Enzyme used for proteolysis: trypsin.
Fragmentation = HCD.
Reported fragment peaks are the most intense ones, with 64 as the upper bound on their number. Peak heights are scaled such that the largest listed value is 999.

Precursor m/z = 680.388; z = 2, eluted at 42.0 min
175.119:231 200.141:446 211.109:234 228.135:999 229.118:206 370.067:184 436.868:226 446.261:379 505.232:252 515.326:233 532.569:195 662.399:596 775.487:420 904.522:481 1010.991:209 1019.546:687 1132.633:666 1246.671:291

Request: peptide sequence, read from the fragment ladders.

The precursor at m/z 680.388, charge 2+, has a neutral mass of 1358.761 Da.

y ladder as read from the C-terminus, with water plus a proton (19.018) as the base:
y1 175.119: +156.101 = R
y(n) 515.326: +340.207 = an open gap
y(n) 662.399: +147.073 = F
y(n) 775.487: +113.088 = L/I
y(n) 904.522: +129.035 = E
y(n) 1019.546: +115.024 = D
y(n) 1132.633: +113.087 = L/I
y(n) 1246.671: +114.038 = N
Going from the last y ion to the whole peptide (MH+): 113.10 = L/I

So far the sequence reads LNLDELF<340.207>R, with masses in place of the unread parts. L = Leu or Ile.

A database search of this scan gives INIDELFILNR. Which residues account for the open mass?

- ILN: calculated 340.211, observed 340.207
Calculated mass 1358.756 Da; observed 1358.761 Da.

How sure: 99%
Fragment annotation:
y1+ +R 175.119
y4+ +ILN 515.326
y5+ +F 662.399
y6+ +L 775.487
y7+ +E 904.522
y8+ +D 1019.546
y9+ +I 1132.633
y10+ +N 1246.671
b2+ +IN 228.135
b2-NH3+ 211.109
a2+ 200.141
ID internal 229.118